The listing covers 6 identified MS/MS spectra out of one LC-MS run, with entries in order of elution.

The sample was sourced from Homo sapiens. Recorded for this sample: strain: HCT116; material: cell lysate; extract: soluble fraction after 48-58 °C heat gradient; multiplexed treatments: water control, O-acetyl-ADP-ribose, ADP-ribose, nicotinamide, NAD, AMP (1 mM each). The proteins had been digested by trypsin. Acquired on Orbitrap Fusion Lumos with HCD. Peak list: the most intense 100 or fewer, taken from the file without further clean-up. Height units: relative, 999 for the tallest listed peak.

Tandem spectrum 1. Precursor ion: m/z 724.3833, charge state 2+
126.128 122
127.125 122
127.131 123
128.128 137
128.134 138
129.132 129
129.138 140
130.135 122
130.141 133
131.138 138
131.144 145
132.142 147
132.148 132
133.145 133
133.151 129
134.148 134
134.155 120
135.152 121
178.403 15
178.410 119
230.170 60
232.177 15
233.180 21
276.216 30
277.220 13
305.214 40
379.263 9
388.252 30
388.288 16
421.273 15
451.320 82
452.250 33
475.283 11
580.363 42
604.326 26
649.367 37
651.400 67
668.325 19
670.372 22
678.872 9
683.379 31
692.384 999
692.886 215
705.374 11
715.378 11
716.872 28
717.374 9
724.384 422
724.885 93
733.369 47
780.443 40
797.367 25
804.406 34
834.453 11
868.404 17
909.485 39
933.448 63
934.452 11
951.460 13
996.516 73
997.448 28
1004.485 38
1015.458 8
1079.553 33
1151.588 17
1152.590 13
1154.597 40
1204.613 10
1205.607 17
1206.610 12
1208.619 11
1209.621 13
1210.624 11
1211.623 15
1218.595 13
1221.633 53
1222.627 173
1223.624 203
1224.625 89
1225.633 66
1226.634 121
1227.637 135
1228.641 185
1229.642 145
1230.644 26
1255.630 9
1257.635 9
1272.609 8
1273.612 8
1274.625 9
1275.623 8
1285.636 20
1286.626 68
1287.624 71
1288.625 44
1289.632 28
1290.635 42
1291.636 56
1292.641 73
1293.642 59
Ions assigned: y1 +K[TMTpro] at 451.320 | y2 +E at 580.363 | y3 +A at 651.400 | y4 +E at 780.443 | y5 +E at 909.485 | y6 +S at 996.516 | b1 +[TMTpro]-M[Oxidation] at 452.250 | b3 +SE at 668.325 | b4 +E at 797.367 | b5 +A at 868.404 | b6 +E at 997.448 | b2-64 at 475.283 | b3-64 at 604.326 | b4-64 at 733.369 | b5-64 at 804.406 | b6-64 at 933.448 | precursor-64(2+) at 692.384 | precursor-18(2+) at 715.378 | precursor(2+) at 724.384 | tag ion at 305.214 | reporter at 126.128 | reporter at 127.125 | reporter at 127.131 | reporter at 128.128 | reporter at 128.134 | reporter at 129.132 | reporter at 129.138 | reporter at 130.135 | reporter at 130.141 | reporter at 131.138 | reporter at 131.144 | reporter at 132.142 | reporter at 132.148 | reporter at 133.145 | reporter at 133.151 | reporter at 134.148 | reporter at 134.155 | reporter at 135.152 | precursor-64(2+) 13C at 692.886 | precursor(2+) 13C at 724.885 | b6-64 13C at 934.452
Leading candidate: [TMTpro]-M[Oxidation]SEEAEK[TMTpro]
Probability: 90%
Modified residues: a TMTpro tag on the N-terminus, oxidation on M1 and a TMTpro tag on K7
Monoisotopic mass: 1446.7521 Da
Precursor mass error: -0.1 ppm
Explained intensity: 66%
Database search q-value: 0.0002

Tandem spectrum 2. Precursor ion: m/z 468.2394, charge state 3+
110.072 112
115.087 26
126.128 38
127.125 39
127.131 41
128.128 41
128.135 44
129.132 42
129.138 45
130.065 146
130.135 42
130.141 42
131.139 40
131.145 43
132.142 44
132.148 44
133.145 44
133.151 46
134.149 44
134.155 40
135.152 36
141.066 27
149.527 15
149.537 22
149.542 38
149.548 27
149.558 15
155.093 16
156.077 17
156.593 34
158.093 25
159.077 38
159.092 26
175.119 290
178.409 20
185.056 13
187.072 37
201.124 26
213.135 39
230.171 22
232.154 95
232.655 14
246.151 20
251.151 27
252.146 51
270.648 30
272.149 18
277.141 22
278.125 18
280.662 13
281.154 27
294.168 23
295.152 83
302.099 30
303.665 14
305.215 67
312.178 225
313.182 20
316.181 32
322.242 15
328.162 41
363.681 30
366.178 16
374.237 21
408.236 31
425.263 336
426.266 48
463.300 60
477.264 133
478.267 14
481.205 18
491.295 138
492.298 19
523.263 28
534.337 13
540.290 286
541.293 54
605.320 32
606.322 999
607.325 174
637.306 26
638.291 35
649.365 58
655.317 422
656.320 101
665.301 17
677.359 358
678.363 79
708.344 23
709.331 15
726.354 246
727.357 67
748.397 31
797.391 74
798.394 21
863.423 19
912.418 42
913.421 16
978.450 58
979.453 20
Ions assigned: y1 +R at 175.119 | y2 +H at 312.178 | y2(2+) at 156.593 | y3 +I at 425.263 | y3(2+) at 213.135 | y4 +D at 540.290 | y4(2+) at 270.648 | y5 +D at 655.317 | y5(2+) at 328.162 | y6 +A at 726.354 | y6(2+) at 363.681 | y7 +A at 797.391 | y8 +D at 912.418 | b1 +[TMTpro]-W at 491.295 | b2 +D at 606.322 | b3 +A at 677.359 | b4 +A at 748.397 | b5 +D at 863.423 | b6 +D at 978.450 | y1-17 at 158.093 | y2-18 at 294.168 | y2-17 at 295.152 | y3-17 at 408.236 | y4-17 at 523.263 | y5-18 at 637.306 | y5-17 at 638.291 | y6-18 at 708.344 | y6-17 at 709.331 | a1 at 463.300 | a3 at 649.365 | int(DA-28) at 159.077 | int(DA) at 187.072 | int(IH) at 251.151 | int(ADD) at 302.099 | int(DIH) at 366.178 | int(DDIH) at 481.205 | imm(H) at 110.072 | imm(W) at 159.092 | tag ion at 305.215 | reporter at 126.128 | reporter at 127.125 | reporter at 127.131 | reporter at 128.128 | reporter at 128.135 | reporter at 129.132 | reporter at 129.138 | reporter at 130.135 | reporter at 130.141 | reporter at 131.139 | reporter at 131.145 | reporter at 132.142 | reporter at 132.148 | reporter at 133.145 | reporter at 133.151 | reporter at 134.149 | reporter at 134.155 | reporter at 135.152 | y2 13C at 313.182 | y3 13C at 426.266 | b1 13C at 492.298 | y4 13C at 541.293 | b2 13C at 607.325 | y5 13C at 656.320 | b3 13C at 678.363 | y6 13C at 727.357 | y7 13C at 798.394 | y8 13C at 913.421 | b6 13C at 979.453
Leading candidate: [TMTpro]-WDAADDIHR
Probability: 99%
Modified residues: a TMTpro tag on the N-terminus
Monoisotopic mass: 1401.6962 Da
Precursor mass error: +0.1 ppm
Explained intensity: 85%
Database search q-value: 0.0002

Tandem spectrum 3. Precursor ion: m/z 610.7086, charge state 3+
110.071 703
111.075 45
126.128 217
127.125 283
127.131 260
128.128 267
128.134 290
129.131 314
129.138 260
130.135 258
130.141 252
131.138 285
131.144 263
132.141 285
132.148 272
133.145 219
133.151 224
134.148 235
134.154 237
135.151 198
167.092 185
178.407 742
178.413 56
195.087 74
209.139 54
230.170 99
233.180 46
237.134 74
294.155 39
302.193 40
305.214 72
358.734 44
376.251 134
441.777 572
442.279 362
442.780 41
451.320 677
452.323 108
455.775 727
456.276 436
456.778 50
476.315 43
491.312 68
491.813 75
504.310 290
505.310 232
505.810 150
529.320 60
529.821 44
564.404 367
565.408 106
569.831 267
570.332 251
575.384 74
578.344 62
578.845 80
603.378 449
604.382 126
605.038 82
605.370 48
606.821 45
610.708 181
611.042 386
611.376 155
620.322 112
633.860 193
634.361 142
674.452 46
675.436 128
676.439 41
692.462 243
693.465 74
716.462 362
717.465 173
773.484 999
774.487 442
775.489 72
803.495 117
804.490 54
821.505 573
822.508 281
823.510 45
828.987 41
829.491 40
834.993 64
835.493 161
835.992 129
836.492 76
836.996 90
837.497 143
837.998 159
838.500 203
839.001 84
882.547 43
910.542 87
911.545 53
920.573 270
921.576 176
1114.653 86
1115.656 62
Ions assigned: y1 +K[TMTpro] at 451.320 | y2 +L at 564.404 | y3 +Q at 692.462 | y4 +E at 821.505 | y5 +V at 920.573 | y6(2+) +H at 529.320 | y7 +G at 1114.653 | b1 +[TMTpro]-A at 376.251 | b2 +Q at 504.310 | b3 +V at 603.378 | b4 +L at 716.462 | b5 +G at 773.484 | b6 +H at 910.542 | b6(2+) at 455.775 | b8(2+) +VE at 569.831 | b9(2+) +Q at 633.860 | y3-18 at 674.452 | y3-17 at 675.436 | y4-18 at 803.495 | a2 at 476.315 | a3 at 575.384 | a6 at 882.547 | precursor-17(3+) at 605.038 | precursor(3+) at 610.708 | int(GH-28) at 167.092 | int(GH) at 195.087 | int(HV-28) at 209.139 | int(HV) at 237.134 | int(GHV) at 294.155 | imm(H) at 110.071 | tag ion at 305.214 | reporter at 126.128 | reporter at 127.125 | reporter at 127.131 | reporter at 128.128 | reporter at 128.134 | reporter at 129.131 | reporter at 129.138 | reporter at 130.135 | reporter at 130.141 | reporter at 131.138 | reporter at 131.144 | reporter at 132.141 | reporter at 132.148 | reporter at 133.145 | reporter at 133.151 | reporter at 134.148 | reporter at 134.154 | reporter at 135.151 | imm(H) 13C at 111.075 | y1 13C at 452.323 | b6(2+) 13C at 456.276 | b6(2+) 13C2 at 456.778 | y6(2+) 13C at 529.821 | y2 13C at 565.408 | b8(2+) 13C at 570.332 | b3 13C at 604.382 | precursor-17(3+) 13C at 605.370 | precursor(3+) 13C at 611.042 | precursor(3+) 13C2 at 611.376 | b9(2+) 13C at 634.361 | y3-17 13C at 676.439 | y3 13C at 693.465 | b4 13C at 717.465 | b5 13C at 774.487 | b5 13C2 at 775.489 | y4 13C at 822.508 | y4 13C2 at 823.510 | b6 13C at 911.545 | y5 13C at 921.576 | y7 13C at 1115.656
Leading candidate: [TMTpro]-AQVLGHVEQLK[TMTpro]
Probability: 99%
Modified residues: a TMTpro tag on the N-terminus and a TMTpro tag on K11
Monoisotopic mass: 1829.1020 Da
Precursor mass error: +1.1 ppm
Explained intensity: 79%
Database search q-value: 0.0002

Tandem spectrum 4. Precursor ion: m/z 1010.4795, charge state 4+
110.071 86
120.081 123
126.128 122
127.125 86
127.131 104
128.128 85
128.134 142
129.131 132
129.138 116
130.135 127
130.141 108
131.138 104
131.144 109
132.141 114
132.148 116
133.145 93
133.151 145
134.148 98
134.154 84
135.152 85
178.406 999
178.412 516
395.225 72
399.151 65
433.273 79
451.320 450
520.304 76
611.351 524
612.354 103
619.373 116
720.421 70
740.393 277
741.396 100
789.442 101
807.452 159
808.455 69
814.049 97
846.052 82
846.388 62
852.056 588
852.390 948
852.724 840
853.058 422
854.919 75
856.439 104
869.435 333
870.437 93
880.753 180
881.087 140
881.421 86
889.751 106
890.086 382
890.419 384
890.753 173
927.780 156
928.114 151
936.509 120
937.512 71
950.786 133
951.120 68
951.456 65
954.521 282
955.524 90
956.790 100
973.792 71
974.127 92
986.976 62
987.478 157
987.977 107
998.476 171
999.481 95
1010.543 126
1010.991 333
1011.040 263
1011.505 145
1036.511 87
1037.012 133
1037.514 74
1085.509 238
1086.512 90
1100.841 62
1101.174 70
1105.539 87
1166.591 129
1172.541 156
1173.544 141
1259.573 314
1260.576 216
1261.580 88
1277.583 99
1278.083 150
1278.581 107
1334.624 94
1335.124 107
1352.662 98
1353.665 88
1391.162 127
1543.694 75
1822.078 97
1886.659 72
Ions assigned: y1 +K[TMTpro] at 451.320 | y2 +C[Carbamidomethyl] at 611.351 | y3 +E at 740.393 | y4 +E at 869.435 | y5 +E at 998.476 | y6 +S at 1085.509 | y7 +S at 1172.541 | y8 +S at 1259.573 | b1 +[TMTpro]-Q at 433.273 | b2 +S at 520.304 | b3 +V at 619.373 | b4 +T at 720.421 | b5 +S at 807.452 | b6 +F at 954.521 | b8 +PD at 1166.591 | b10 +AD at 1352.662 | b15(2+) at 986.976 | b16(2+) +V at 1036.511 | b20(2+) at 1277.583 | b20(3+) at 852.056 | b21(3+) +L at 889.751 | b5-18 at 789.442 | b6-18 at 936.509 | int(PDAD) at 399.151 | imm(H) at 110.071 | imm(F) at 120.081 | reporter at 126.128 | reporter at 127.125 | reporter at 127.131 | reporter at 128.128 | reporter at 128.134 | reporter at 129.131 | reporter at 129.138 | reporter at 130.135 | reporter at 130.141 | reporter at 131.138 | reporter at 131.144 | reporter at 132.141 | reporter at 132.148 | reporter at 133.145 | reporter at 133.151 | reporter at 134.148 | reporter at 134.154 | reporter at 135.152 | y2 13C at 612.354 | y3 13C at 741.396 | b5 13C at 808.455 | b20(3+) 13C at 852.390 | b20(3+) 13C2 at 852.724 | b20(3+) 13C3 at 853.058 | y4 13C at 870.437 | b6-18 13C at 937.512 | b6 13C at 955.524 | y5 13C at 999.481 | b16(2+) 13C at 1037.012 | b16(2+) 13C2 at 1037.514 | y6 13C at 1086.512 | y7 13C at 1173.544 | y8 13C at 1260.576 | y8 13C2 at 1261.580 | b20(2+) 13C at 1278.083 | b20(2+) 13C2 at 1278.581 | b10 13C at 1353.665
Leading candidate: [TMTpro]-QSVTSFPDADAFHHQVHDDDLLSSSEEEC[Carbamidomethyl]K[TMTpro]
Probability: 99%
Modified residues: a TMTpro tag on the N-terminus, carbamidomethylation on C29 and a TMTpro tag on K30
Monoisotopic mass: 4037.8834 Da
Precursor mass error: +1.3 ppm
Explained intensity: 64%
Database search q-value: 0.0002

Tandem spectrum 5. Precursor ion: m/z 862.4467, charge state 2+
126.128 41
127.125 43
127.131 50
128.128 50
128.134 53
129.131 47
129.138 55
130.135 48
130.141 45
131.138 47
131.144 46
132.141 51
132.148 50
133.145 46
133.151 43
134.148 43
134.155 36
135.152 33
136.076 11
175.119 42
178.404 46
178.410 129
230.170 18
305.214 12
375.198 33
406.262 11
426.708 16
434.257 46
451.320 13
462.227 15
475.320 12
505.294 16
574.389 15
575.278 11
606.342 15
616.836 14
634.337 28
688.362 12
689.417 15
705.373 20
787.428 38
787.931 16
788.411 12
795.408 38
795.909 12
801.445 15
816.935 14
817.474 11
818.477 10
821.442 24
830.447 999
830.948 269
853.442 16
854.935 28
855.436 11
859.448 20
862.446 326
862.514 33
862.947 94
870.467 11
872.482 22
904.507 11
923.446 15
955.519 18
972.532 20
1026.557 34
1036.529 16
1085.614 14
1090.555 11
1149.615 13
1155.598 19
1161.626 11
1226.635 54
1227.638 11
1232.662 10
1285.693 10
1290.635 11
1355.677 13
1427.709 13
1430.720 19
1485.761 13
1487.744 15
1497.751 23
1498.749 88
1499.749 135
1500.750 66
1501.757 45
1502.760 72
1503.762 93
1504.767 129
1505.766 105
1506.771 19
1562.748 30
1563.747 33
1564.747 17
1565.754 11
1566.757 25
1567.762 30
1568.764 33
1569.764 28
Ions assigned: y1 +R at 175.119 | y3 +AE at 375.198 | y5 +AE at 575.278 | y6 +L at 688.362 | y7 +L at 801.445 | y8 +A at 872.482 | y10 +AM[Oxidation] at 1090.555 | y12 +AE at 1290.635 | b1 +[TMTpro]-E at 434.257 | b2 +A at 505.294 | b3 +E at 634.337 | b4 +A at 705.373 | b6 +M[Oxidation]A at 923.446 | b7 +L at 1036.529 | b8 +L at 1149.615 | y9-64 at 955.519 | y10-64 at 1026.557 | y11-64 at 1155.598 | y12-64 at 1226.635 | b5-64 at 788.411 | b6-64 at 859.448 | b7-64 at 972.532 | b8-64 at 1085.614 | b10-64 at 1285.693 | a1 at 406.262 | a3 at 606.342 | precursor-64(2+) at 830.447 | precursor-18(2+) at 853.442 | precursor(2+) at 862.446 | tag ion at 305.214 | reporter at 126.128 | reporter at 127.125 | reporter at 127.131 | reporter at 128.128 | reporter at 128.134 | reporter at 129.131 | reporter at 129.138 | reporter at 130.135 | reporter at 130.141 | reporter at 131.138 | reporter at 131.144 | reporter at 132.141 | reporter at 132.148 | reporter at 133.145 | reporter at 133.151 | reporter at 134.148 | reporter at 134.155 | reporter at 135.152 | precursor-64(2+) 13C at 830.948 | precursor(2+) 13C at 862.947 | y12-64 13C at 1227.638
Leading candidate: [TMTpro]-EAEAM[Oxidation]ALLAEAER
Probability: 90%
Modified residues: a TMTpro tag on the N-terminus and oxidation on M5
Monoisotopic mass: 1722.8783 Da
Precursor mass error: +0.3 ppm
Explained intensity: 65%
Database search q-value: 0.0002

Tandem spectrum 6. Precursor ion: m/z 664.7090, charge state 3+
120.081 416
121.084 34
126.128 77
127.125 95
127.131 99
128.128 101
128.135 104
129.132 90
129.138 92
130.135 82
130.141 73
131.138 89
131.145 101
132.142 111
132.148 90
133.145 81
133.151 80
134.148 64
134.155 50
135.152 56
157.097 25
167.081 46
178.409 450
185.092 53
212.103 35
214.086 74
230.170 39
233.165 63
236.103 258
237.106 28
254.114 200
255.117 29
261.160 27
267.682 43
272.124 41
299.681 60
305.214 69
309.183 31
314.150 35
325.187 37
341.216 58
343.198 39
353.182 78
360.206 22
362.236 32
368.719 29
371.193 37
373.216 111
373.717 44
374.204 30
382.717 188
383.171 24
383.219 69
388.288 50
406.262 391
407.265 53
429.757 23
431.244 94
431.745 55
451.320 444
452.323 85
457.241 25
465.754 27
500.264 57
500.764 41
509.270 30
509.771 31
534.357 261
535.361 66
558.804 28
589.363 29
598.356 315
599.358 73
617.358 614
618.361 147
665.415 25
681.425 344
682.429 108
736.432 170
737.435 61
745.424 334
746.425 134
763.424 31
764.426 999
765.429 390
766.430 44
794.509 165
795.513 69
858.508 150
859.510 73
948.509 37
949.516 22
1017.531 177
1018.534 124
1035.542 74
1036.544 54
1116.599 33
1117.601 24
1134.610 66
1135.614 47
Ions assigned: y1 +K[TMTpro] at 451.320 | y2 +M[Oxidation] at 598.356 | y2(2+) at 299.681 | y3 +F at 745.424 | y3(2+) at 373.216 | y4 +L at 858.508 | y4(2+) at 429.757 | b1 +[TMTpro]-T at 406.262 | b3 +PN at 617.358 | b4 +F at 764.426 | b6 +PS at 948.509 | b7 +S at 1035.542 | b8 +V at 1134.610 | y2-64 at 534.357 | y2-64(2+) at 267.682 | y3-64 at 681.425 | y3-64(2+) at 341.216 | y4-64 at 794.509 | b7-18 at 1017.531 | b8-18 at 1116.599 | a3 at 589.363 | a4 at 736.432 | int(PS-28) at 157.097 | int(PS-18) at 167.081 | int(PS) at 185.092 | int(PN) at 212.103 | int(LF-28) at 233.165 | int(PSS-18) at 254.114 | int(LF) at 261.160 | int(PSS) at 272.124 | int(PSSV) at 371.193 | imm(F) at 120.081 | tag ion at 305.214 | reporter at 126.128 | reporter at 127.125 | reporter at 127.131 | reporter at 128.128 | reporter at 128.135 | reporter at 129.132 | reporter at 129.138 | reporter at 130.135 | reporter at 130.141 | reporter at 131.138 | reporter at 131.145 | reporter at 132.142 | reporter at 132.148 | reporter at 133.145 | reporter at 133.151 | reporter at 134.148 | reporter at 134.155 | reporter at 135.152 | imm(F) 13C at 121.084 | int(PSS-18) 13C at 255.117 | y3(2+) 13C at 373.717 | b1 13C at 407.265 | y1 13C at 452.323 | y2-64 13C at 535.361 | y2 13C at 599.358 | b3 13C at 618.361 | y3-64 13C at 682.429 | a4 13C at 737.435 | y3 13C at 746.425 | b4 13C at 765.429 | b4 13C2 at 766.430 | y4-64 13C at 795.513 | y4 13C at 859.510 | b6 13C at 949.516 | b7-18 13C at 1018.534 | b7 13C at 1036.544 | b8-18 13C at 1117.601 | b8 13C at 1135.614
Leading candidate: [TMTpro]-TPNFPSSVLFM[Oxidation]K[TMTpro]
Probability: 99%
Modified residues: a TMTpro tag on the N-terminus, oxidation on M11 and a TMTpro tag on K12
Monoisotopic mass: 1991.1047 Da
Precursor mass error: +0.2 ppm
Explained intensity: 82%
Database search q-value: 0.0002